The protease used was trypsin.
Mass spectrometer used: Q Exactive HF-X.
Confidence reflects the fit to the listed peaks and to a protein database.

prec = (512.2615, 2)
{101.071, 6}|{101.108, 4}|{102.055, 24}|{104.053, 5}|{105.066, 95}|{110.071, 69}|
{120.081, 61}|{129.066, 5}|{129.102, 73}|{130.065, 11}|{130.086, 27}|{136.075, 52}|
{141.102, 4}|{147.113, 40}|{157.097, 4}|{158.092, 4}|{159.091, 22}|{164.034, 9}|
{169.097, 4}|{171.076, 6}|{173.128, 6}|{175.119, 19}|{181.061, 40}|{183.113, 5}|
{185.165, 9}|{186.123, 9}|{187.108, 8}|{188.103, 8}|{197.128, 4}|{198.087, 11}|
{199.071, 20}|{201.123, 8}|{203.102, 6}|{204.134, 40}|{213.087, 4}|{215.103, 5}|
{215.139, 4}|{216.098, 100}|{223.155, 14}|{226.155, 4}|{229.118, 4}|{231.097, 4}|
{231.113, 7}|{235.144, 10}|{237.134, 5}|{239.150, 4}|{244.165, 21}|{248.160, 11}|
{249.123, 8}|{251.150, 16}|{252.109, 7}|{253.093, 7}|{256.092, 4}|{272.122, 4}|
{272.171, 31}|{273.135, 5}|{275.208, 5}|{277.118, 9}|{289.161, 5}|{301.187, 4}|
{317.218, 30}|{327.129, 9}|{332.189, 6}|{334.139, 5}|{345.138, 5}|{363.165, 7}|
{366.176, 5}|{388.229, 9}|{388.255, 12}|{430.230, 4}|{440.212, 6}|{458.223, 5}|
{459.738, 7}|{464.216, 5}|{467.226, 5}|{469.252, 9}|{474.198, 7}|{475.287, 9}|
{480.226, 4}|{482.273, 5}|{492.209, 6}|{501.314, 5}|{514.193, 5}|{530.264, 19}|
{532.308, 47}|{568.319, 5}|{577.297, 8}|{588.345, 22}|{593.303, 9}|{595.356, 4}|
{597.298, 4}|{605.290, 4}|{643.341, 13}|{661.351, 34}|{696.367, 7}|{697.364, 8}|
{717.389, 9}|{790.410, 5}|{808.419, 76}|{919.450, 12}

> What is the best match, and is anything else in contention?
  SQFEGSALGK [0.99]

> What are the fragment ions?
* 101.071 = imm Q
* 101.108 = imm K
* 102.055 = imm E
* 120.081 = imm F
* 129.102 = y1-H2O+
* 130.086 = y1-NH3+
* 147.113 = y1+
* 186.123 = y2-H2O+
* 187.108 = y2-NH3+
* 188.103 = a2+
* 198.087 = b2-H2O+
* 199.071 = b2-NH3+
* 204.134 = y2+
* 216.098 = b2+
* 317.218 = y3+
* 334.139 = internal-FEG
* 345.138 = internal-EGSA
* 363.165 = b3+
* 388.255 = y4+
* 459.738 = y9-H2O++
* 464.216 = a4+
* 474.198 = b4-H2O+
* 475.287 = y5+
* 492.209 = b4+
* 532.308 = y6+
* 643.341 = y7-H2O+
* 661.351 = y7+
* 790.410 = y8-H2O+
* 808.419 = y8+
* 919.450 = y9-NH3+

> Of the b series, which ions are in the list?
b2, b3 and b4.

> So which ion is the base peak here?
The ion b2+ gives the peak at m/z 216.098; it corresponds to the first 2 residues (SQ), charge 1+.